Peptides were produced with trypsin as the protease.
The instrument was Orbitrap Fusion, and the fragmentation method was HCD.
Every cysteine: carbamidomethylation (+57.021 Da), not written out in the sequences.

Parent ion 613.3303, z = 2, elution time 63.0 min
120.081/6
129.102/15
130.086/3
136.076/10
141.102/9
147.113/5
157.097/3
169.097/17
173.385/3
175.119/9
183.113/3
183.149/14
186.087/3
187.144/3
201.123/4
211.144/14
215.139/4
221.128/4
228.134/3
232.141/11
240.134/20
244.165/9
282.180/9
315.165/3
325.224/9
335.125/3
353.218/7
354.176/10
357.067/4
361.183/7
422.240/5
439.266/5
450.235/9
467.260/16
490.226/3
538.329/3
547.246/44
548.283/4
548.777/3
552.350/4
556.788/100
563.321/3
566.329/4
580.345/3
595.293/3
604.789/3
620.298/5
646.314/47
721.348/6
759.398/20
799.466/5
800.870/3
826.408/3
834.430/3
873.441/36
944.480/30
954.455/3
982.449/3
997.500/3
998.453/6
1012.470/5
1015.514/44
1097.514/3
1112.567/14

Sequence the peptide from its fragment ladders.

Neutral precursor mass: 1224.646 Da, from m/z 613.3303 at charge 2+.

y ladder, read from the C-terminal end, beginning with water plus a proton (19.018):
y1 175.119: +156.101 = R
y2 232.141: +57.022 = G
y3 361.183: +129.042 = E
y4 490.226: +129.043 = E
y5 547.246: +57.020 = G
y6 646.314: +99.068 = V
y7 759.398: +113.084 = L/I
y8 873.441: +114.043 = N
y9 944.480: +71.039 = A
y10 1015.514: +71.034 = A
y11 1112.567: +97.053 = P
Intact peptide (MH+) less the final y ion: 113.09 = L/I

Starting from a proton (1.007), the b series reads from the N-terminus:
b2 211.144: +210.137 = a gap (could be L/I + P, in either order)
b3 282.180: +71.036 = A
b4 353.218: +71.038 = A
b5 467.260: +114.042 = N
b6 580.345: +113.085 = L/I

With a calculated mass of 1224.646 Da, IPAANLVGEEGR is the matched peptide. Note that the steps do not separate L from I.

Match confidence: confident, 99%
Fragment annotation: 175.12 (y(1)+); 232.14 (y(2)+); 361.18 (y(3)+); 490.23 (y(4)+); 547.25 (y(5)+); 646.31 (y(6)+); 759.40 (y(7)+); 873.44 (y(8)+); 944.48 (y(9)+); 1015.51 (y(10)+); 1112.57 (y(11)+); 556.79 (y(11)++); 211.14 (b(2)+); 282.18 (b(3)+); 353.22 (b(4)+); 467.26 (b(5)+); 580.35 (b(6)+); 997.50 (y(10)-H2O+); 450.24 (b(5)-NH3+); 563.32 (b(6)-NH3+); 183.15 (a(2)+); 325.22 (a(4)+); 439.27 (a(5)+); 552.35 (a(6)+); 129.10 (int(VG-CO)); 141.10 (int(PA-CO)); 157.10 (int(VG)); 169.10 (int(PA)); 186.09 (int(AN)); 228.13 (int(NL)); 240.13 (int(PAA)); 354.18 (int(PAAN)); 566.33 (int(PAANLV))